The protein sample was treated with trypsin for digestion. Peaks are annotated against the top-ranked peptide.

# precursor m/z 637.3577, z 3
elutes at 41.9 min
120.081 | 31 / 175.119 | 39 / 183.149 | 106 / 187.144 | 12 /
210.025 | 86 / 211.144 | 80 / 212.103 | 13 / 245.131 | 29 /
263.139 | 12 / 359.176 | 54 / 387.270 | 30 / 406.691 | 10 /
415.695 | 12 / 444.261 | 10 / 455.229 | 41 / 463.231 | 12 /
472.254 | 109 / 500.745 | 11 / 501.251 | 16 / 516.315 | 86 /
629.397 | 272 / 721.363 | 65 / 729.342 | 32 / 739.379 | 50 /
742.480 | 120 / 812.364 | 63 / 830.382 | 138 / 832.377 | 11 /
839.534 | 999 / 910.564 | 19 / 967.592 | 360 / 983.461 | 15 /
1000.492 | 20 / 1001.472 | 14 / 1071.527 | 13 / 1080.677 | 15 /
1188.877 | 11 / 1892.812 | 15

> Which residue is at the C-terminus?
That is arginine (R).

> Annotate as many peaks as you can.
y1 +R (175.119), y3 +VL (387.270), y4 +E (516.315), y5 +I (629.397), y6 +L (742.480), y7 +P (839.534), y8 +A (910.564), y9 +G (967.592), y10 +L (1080.677), b2 +NP (212.103), b3 +F (359.176), b4 +L (472.254), b6 +PC[+57.0215] (729.342), b7 +T (830.382), b9 +LG (1000.492), b10 +A (1071.527), b4-NH3 (455.229), b9-NH3 (983.461), a4 (444.261), LP-CO internal (183.149), LP internal (211.144), imm(F) (120.081)

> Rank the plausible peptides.
NPFLPC[+57.0215]TLGAPLIEVLR, 0.99

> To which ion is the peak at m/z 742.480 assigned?
What appears at m/z 742.480 is y6, namely the last 6 residues (LIEVLR), charge 1+.

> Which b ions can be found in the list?
b2, b3, b4, b6, b7, b9 and b10.